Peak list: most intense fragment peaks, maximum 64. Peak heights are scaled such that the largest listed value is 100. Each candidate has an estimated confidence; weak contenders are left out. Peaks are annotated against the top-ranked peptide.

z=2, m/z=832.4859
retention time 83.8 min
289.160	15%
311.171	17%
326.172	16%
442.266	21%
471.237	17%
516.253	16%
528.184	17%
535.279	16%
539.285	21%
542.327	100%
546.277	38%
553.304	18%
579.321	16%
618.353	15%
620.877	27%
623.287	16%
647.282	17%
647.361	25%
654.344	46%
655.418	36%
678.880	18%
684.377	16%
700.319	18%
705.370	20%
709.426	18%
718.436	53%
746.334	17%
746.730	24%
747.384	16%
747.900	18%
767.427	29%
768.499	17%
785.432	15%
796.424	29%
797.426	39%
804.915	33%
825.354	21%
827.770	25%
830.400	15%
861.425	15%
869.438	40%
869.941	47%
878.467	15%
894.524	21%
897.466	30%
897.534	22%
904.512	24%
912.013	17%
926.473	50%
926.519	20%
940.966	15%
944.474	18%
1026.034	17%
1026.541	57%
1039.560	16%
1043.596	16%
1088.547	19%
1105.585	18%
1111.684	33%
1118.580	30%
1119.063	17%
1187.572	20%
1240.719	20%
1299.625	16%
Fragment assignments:
y5: 542.327
y6 +L: 655.418
y7 +I: 768.499
y8 +E: 897.534
y10 +TL: 1111.684
y13^2 +PVQ: 718.436
b3 +LDP: 326.172
b5 +VQ: 553.304
b6 +T: 654.344
b7 +L: 767.427
y13-H2O^2: 709.426
b5-H2O: 535.279
b8-H2O: 878.467
int VQTL: 442.266
Assignment: LDPVQTLEILPGQLK
Conf.: confident, 99%
Not ruled out: none close
Modified residues: none; Elemental formula: C76H130N18O23; Precursor mass error: +1.0 ppm; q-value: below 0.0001; Measured neutral mass: 1662.957 Da; Stretches of unproven order: L1-D2, V4-Q5, P11-K15

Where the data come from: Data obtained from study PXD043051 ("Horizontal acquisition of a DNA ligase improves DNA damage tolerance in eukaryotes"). The sample was sourced from Adineta vaga. Sample details: material: whole animal soluble protein extract. Protein digestion was performed with trypsin. Data were collected on timsTOF Pro.